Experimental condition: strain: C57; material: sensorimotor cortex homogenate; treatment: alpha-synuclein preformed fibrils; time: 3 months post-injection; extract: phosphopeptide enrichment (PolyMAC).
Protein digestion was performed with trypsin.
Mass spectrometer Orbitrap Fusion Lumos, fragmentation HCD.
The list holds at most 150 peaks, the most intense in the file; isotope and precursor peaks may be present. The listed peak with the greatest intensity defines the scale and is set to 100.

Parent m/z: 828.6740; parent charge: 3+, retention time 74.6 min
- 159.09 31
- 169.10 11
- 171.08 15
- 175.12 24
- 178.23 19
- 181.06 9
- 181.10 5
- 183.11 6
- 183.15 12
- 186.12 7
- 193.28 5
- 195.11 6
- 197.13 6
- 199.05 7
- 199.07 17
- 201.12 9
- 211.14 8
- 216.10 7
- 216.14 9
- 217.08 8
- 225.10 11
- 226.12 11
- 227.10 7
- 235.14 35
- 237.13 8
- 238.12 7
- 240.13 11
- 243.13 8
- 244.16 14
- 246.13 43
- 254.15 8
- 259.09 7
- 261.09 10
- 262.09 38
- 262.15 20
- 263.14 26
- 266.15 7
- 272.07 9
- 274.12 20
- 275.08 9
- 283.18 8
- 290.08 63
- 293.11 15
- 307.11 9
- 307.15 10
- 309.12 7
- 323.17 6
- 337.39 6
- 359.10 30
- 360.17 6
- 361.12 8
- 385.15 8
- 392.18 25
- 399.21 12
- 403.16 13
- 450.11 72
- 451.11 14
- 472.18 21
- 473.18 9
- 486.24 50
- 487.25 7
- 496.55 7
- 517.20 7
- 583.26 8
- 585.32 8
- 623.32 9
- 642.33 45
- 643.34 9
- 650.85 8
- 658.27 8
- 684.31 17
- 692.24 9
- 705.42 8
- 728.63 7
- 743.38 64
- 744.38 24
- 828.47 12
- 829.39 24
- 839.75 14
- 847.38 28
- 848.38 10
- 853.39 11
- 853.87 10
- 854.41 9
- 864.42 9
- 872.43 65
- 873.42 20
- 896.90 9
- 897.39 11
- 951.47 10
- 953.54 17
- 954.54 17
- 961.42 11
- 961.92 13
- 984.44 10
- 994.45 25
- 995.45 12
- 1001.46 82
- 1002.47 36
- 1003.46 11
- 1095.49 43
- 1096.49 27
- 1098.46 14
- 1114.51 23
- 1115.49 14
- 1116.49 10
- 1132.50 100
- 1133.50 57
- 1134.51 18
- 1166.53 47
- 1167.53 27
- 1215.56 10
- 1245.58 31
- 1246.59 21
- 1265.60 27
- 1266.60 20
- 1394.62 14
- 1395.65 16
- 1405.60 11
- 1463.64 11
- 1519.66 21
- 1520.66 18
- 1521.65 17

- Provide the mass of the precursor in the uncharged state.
  The m/z less the proton mass (1.00728), all multiplied by 3, is 2483.000 Da.

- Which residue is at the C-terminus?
  Arginine (R)

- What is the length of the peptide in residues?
  It has 21 residues.

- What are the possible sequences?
  C(cam)EC(cam)IESWGGC(cam)IMEETGVSHSR (prob. 0.99)

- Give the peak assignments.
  [(159.09, "imm. W"), (175.12, "y1+"), (199.07, "internal ES-H2O"), (217.08, "internal ES"), (225.10, "internal SH"), (243.13, "internal IE"), (246.13, "internal C(cam)I-CO"), (259.09, "internal EE"), (261.09, "internal ME"), (262.09, "a2+"), (262.15, "y2+"), (272.07, "b2-H2O+"), (274.12, "internal C(cam)I"), (275.08, "internal GGC(cam)"), (290.08, "b2+"), (385.15, "internal EC(cam)I-H2O"), (399.21, "y3+"), (403.16, "internal EC(cam)I"), (450.11, "b3+"), (451.11, "b3+ iso1"), (486.24, "y4+"), (585.32, "y5+"), (642.33, "y6+"), (643.34, "y6+ iso1"), (692.24, "b5+"), (743.38, "y7+"), (744.38, "y7+ iso1"), (853.39, "y15++"), (854.41, "y8-H2O+"), (872.43, "y8+"), (873.42, "y8+ iso1"), (896.90, "y16++"), (897.39, "y16++ iso1"), (961.42, "y17++"), (961.92, "y17++ iso1"), (984.44, "y9-NH3+"), (1001.46, "y9+"), (1002.47, "y9+ iso1"), (1114.51, "y10-H2O+"), (1115.49, "y10-NH3+"), (1116.49, "y10-NH3+ iso1"), (1132.50, "y10+"), (1133.50, "y10+ iso1"), (1134.51, "y10+ iso2"), (1245.58, "y11+"), (1246.59, "y11+ iso1"), (1405.60, "y12+"), (1519.66, "y14+"), (1520.66, "y14+ iso1")]
Likely also present: VYEVATFYTMYNR, 2+, precursor 828.90. Ions: b2+ 263.14, b3+ 392.18, y5+ 684.31, y6+ 847.38, y7+ 994.45, y8+ 1095.49, y9+ 1166.53, y10+ 1265.60